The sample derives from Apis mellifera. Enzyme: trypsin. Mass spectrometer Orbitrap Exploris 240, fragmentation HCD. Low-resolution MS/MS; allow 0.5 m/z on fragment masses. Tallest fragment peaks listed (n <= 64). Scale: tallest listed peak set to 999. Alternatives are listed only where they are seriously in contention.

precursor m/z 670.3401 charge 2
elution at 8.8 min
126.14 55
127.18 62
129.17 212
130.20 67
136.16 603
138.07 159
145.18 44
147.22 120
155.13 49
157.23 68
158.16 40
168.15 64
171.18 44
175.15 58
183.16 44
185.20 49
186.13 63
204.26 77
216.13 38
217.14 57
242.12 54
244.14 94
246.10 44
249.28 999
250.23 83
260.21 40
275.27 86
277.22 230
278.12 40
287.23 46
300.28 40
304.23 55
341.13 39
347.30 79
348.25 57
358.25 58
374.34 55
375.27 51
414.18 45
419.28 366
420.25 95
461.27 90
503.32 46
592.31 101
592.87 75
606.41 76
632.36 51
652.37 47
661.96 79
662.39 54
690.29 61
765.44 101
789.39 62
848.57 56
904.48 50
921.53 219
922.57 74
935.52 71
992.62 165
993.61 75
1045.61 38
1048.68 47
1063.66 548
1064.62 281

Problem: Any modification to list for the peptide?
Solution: No, there is none to report.

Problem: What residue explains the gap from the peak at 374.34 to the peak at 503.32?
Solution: Peak-to-peak difference 128.98; matches glutamate (E), residue mass 129.04.

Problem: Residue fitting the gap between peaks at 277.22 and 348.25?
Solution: For a gap of 71.03, the match is alanine (A), with residue mass 71.04.

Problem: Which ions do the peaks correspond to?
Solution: y1 = 147.22, y2 = 275.27, y3 = 374.34, y4 = 503.32, y5 = 632.36, y7 = 848.57, y8 = 935.52, y9 = 992.62, y10 = 1063.66, b2 = 277.22, b3 = 348.25, y1-H2O = 129.17, y10-H2O = 1045.61, a2 = 249.28, y9 iso1 = 993.61, y10 iso1 = 1064.62

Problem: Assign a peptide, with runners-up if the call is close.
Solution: YIAGSSEEEVKK (prob. 99%)

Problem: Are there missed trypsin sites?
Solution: 1 missed: after K11.

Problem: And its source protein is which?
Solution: Heat shock protein 83 (412150, A0A7M7R608), residues 545 to 556.

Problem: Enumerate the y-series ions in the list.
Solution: y1, y2, y3, y4, y5, y7, y8, y9 and y10.

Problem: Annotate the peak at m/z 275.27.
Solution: m/z 275.27 is due to y2, that is, the last 2 residues (KK), charge 1+.